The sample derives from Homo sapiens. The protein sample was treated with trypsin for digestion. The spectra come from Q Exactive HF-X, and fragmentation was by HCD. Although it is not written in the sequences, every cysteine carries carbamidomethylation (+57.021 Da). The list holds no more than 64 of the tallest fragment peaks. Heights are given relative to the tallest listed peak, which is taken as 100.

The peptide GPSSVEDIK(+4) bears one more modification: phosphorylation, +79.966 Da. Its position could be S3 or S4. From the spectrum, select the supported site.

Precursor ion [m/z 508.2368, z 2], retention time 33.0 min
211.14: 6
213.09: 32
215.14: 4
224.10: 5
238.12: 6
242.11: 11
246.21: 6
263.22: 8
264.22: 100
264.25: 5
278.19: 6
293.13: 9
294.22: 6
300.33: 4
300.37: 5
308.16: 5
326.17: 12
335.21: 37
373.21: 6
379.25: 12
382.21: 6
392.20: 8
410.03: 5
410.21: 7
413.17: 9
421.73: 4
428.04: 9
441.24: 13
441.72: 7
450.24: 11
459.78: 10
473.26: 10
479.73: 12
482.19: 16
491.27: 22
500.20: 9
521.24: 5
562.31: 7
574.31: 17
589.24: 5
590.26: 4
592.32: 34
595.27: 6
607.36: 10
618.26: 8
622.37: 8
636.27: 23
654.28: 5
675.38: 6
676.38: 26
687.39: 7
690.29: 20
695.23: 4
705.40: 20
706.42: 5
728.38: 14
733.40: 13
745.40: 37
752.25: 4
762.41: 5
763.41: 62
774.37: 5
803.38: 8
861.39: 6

The site turns out to be S4: GPSS(ph)VEDIK(+4). The ion evidence from b3 at 242.11 and y6 at 774.37 matches a modified S4 and not a modification on S3.

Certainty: 0.98
Annotated peaks: 224.10: b3-18, 242.11: b3, 246.21: y2-18, 264.22: y2, 379.25: y3, 382.21: y7-98^2+, 410.21: b5-98, 479.73: y8^2+, 491.27: y4-17, 607.36: y5, 654.28: b7-98, 676.38: y6-98, 695.23: PSS(ph)VED internal, 752.25: b7, 763.41: y7-98, 774.37: y6, 861.39: y7